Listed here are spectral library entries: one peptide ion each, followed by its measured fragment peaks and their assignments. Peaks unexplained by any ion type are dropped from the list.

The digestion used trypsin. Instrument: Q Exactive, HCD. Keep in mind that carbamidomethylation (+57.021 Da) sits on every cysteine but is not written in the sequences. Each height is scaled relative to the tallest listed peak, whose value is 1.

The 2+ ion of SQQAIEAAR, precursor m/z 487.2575
1. 84.045:0.03 (immonium E-H2O)
2. 86.097:0.03 (immonium L/I)
3. 101.071:1.00 (immonium Q)
4. 175.119:0.15 (y1)
5. 216.097:0.03 (b2)
6. 246.156:0.02 (y2)
7. 317.194:0.17 (y3)
8. 326.146:0.06 (b3-H2O)
9. 344.156:0.02 (b3)
10. 415.193:0.06 (b4)
11. 446.236:0.30 (y4)
12. 478.251:0.06 (parent-H2O 2+)
13. 559.320:0.29 (y5)
14. 630.358:0.28 (y6)
Match probability: 85%
Not ruled out: QSQAIEAAR, probability 15%